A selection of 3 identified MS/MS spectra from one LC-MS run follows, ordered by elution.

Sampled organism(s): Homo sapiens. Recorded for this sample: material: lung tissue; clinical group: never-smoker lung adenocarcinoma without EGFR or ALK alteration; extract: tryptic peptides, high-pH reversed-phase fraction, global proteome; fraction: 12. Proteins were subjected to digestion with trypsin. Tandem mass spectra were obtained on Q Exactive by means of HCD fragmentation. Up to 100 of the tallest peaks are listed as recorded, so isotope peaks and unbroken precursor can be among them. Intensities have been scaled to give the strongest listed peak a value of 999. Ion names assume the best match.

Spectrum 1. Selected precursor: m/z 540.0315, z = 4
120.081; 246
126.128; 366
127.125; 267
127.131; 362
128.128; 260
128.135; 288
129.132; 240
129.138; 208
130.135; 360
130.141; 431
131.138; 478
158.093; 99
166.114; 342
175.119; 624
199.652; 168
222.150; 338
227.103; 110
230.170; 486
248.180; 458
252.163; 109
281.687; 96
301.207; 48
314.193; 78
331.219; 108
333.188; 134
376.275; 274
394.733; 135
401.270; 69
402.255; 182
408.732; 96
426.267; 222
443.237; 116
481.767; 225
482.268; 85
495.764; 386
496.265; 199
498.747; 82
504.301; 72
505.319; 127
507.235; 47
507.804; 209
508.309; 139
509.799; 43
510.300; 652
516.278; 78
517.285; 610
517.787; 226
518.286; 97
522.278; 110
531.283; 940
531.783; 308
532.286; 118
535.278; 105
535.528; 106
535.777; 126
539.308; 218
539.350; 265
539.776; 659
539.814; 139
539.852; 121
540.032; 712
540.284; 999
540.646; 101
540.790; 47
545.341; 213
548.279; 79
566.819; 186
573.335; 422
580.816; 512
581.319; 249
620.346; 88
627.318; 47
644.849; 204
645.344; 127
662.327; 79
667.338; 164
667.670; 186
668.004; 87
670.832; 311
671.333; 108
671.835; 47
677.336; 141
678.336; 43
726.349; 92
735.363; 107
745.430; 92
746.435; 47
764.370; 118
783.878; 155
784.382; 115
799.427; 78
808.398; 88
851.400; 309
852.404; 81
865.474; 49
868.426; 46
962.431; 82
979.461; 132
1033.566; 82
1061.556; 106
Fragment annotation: 531.283 [b8²⁺] | 175.119 [y1] | 580.816 [b9²⁺] | 230.170 [cleaved tag] | 131.138 [reporter] | 130.141 [reporter] | 573.335 [b3-NH3] | 495.764 [b7²⁺] | 126.128 [reporter] | 127.131 [reporter] | 130.135 [reporter] | 166.114 [y2²⁺] | 222.150 [b2²⁺] | 670.832 [y12²⁺] | 851.400 [y7-NH3] | 531.783 [b8²⁺ isotope] | 128.135 [reporter] | 127.125 [reporter] | 128.128 [reporter] | 581.319 [b9²⁺ isotope] | 120.081 [Imm-F] | 129.132 [reporter] | 426.267 [b2-NH3] | 129.138 [reporter] | 644.849 [b10²⁺] | 496.265 [b7²⁺ isotope] | 783.878 [y14²⁺] | 677.336 [y5-NH3] | 979.461 [y8-NH3] | 535.777 [parent-NH3⁴⁺ isotope] | 764.370 [y6-NH3] | 532.286 [b8²⁺ 2nd isotope] | 443.237 [y3-NH3] | 784.382 [y14²⁺ isotope] | 522.278 [b8-H2O²⁺] | 227.103 [internal-PE] | 671.333 [y12²⁺ isotope] | 331.219 [y2] | 1061.556 [b8] | 535.528 [parent-NH3⁴⁺] | 535.278 [parent-H2O⁴⁺] | 158.093 [y1-NH3] | 408.732 [b5²⁺] | 726.349 [y13-H2O²⁺] | 498.747 [y8²⁺] | 1033.566 [a8] | 852.404 [y7-NH3 isotope] | 548.279 [y9²⁺] | 314.193 [y2-NH3] | 799.427 [b5-NH3] | 671.835 [y12²⁺ 2nd isotope] | 627.318 [y11²⁺] | 868.426 [y7] | 678.336 [y5-NH3 isotope]
What it could be:
- (tmt)-GRFPESSAVQSSSFERR at M+1 (firm, 99%)

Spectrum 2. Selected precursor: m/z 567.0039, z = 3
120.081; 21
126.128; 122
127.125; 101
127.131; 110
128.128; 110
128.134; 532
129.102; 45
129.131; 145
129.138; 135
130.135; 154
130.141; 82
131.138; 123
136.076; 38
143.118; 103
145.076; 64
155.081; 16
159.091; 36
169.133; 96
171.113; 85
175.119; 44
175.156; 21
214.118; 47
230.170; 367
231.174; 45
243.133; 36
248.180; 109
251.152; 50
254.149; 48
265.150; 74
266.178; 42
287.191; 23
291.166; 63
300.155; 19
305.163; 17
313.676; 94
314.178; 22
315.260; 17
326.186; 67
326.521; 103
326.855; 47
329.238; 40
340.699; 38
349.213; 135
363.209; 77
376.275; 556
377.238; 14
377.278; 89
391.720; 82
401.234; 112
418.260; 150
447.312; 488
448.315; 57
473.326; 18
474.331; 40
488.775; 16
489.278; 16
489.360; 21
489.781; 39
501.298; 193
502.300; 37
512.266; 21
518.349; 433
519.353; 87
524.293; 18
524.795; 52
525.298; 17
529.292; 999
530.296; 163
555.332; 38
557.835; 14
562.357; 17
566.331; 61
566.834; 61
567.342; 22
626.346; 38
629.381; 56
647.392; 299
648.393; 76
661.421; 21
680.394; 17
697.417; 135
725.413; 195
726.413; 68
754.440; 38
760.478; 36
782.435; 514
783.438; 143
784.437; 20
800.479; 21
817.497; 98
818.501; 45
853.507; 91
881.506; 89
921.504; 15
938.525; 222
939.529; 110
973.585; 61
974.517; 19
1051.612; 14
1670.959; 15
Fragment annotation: 529.292 [b3] | 376.275 [y1] | 128.134 [reporter] | 782.435 [b6] | 447.312 [y2] | 518.349 [y3] | 230.170 [cleaved tag] | 647.392 [y4] | 938.525 [b8] | 725.413 [b5] | 501.298 [a3] | 530.296 [b3 isotope] | 130.135 [reporter] | 129.131 [reporter] | 783.438 [b6 isotope] | 129.138 [reporter] | 697.417 [a5] | 131.138 [reporter] | 126.128 [reporter] | 401.234 [b2] | 127.131 [reporter] | 939.529 [b8 isotope] | 128.128 [reporter] | 143.118 [internal-GL-CO] | 127.125 [reporter] | 817.497 [y6] | 853.507 [a7] | 377.278 [y1 isotope] | 881.506 [b7] | 519.353 [y3 isotope] | 171.113 [internal-GL] | 130.141 [reporter] | 648.393 [y4 isotope] | 726.413 [b5 isotope] | 973.585 [y8] | 448.315 [y2 isotope] | 629.381 [y4-H2O] | 254.149 [internal-PVG] | 214.118 [internal-GVG] | 818.501 [y6 isotope] | 231.174 [cleaved tag isotope] | 754.440 [a6] | 626.346 [b4] | 502.300 [a3 isotope] | 243.133 [internal-LE] | 760.478 [y5] | 287.191 [b1] | 512.266 [b3-NH3] | 784.437 [b6 2nd isotope] | 300.155 [internal-GLE] | 921.504 [b8-NH3] | 1051.612 [b9]
What it could be:
- (tmt)-GNQPVGVGLEAAK(tmt) at M+1 (firm, 99%)

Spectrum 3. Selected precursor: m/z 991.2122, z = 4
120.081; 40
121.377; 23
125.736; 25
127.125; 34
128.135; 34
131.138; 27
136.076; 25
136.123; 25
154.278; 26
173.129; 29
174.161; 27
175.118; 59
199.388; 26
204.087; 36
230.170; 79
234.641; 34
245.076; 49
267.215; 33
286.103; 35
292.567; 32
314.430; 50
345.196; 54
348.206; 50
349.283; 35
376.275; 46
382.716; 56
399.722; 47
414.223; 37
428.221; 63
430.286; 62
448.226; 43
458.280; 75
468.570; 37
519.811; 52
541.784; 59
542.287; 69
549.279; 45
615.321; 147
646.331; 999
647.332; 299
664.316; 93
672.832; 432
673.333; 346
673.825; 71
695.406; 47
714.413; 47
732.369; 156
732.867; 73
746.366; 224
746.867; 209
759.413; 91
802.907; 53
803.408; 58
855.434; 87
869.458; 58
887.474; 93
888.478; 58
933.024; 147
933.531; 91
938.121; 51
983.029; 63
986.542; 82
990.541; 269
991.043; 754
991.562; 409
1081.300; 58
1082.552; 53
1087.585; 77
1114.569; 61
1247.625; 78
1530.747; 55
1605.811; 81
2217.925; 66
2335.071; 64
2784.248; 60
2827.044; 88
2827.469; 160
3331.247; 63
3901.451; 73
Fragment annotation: 646.331 [y5] | 672.832 [b9²⁺] | 673.333 [b9²⁺ isotope] | 647.332 [y5 isotope] | 746.366 [b10²⁺] | 746.867 [b10²⁺ isotope] | 615.321 [b8²⁺] | 887.474 [y7] | 664.316 [b9-NH3²⁺] | 759.413 [y6] | 855.434 [b5] | 986.542 [y8] | 230.170 [cleaved tag] | 1247.625 [y10] | 1087.585 [y9] | 542.287 [b7²⁺ isotope] | 428.221 [b5²⁺] | 175.118 [y1] | 541.784 [b7²⁺] | 803.408 [b11²⁺ isotope] | 888.478 [y7 isotope] | 869.458 [y7-H2O] | 1082.552 [b7] | 802.907 [b11²⁺] | 348.206 [b4²⁺] | 245.076 [internal-DE] | 695.406 [b4] | 549.279 [y4] | 448.226 [y3] | 120.081 [Imm-F] | 128.135 [reporter] | 127.125 [reporter] | 131.138 [reporter]
What it could be:
- (tmt)-LTHNC(cam)LNFDFIGTSTDESSDDLC(cam)TVQIPTSWR at M+3 (good, 90%)